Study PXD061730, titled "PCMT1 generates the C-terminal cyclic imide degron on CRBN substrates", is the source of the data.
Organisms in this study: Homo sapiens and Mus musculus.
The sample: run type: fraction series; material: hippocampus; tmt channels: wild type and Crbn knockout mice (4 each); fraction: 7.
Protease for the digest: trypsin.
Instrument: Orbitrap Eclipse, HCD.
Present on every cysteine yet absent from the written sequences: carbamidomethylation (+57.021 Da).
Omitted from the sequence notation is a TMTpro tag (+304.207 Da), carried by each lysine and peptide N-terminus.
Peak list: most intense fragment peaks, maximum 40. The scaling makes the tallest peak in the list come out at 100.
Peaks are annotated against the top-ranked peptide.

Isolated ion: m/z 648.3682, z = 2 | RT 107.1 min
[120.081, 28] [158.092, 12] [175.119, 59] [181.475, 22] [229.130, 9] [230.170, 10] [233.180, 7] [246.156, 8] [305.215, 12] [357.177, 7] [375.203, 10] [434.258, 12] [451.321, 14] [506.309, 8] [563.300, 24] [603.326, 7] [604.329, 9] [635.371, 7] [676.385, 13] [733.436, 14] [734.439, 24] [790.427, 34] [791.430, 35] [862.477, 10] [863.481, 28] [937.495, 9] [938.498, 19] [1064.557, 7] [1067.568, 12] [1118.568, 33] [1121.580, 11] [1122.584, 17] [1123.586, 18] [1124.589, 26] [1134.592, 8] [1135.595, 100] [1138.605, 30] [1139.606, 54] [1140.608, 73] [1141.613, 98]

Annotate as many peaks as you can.
  175.119 y1
  790.427 b4
  120.081 imm F
  563.300 b2
  733.436 y6
  676.385 b3
  305.215 whole tag
  434.258 b1
  158.092 y1-NH3
  375.203 int(LNF)
  862.477 y7
  229.130 y2-NH3
  937.495 b5
  246.156 y2
  506.309 y4
  603.326 y5-NH3
  357.177 int(ELN)

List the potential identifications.
EELNFLAR
Conf.: very strong
Close rivals: n/a

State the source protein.
Protein OSCP1 (OSCP1, Q8WVF1, Homo sapiens), residues 294 to 301 (not unique: other genes encoding it, 1).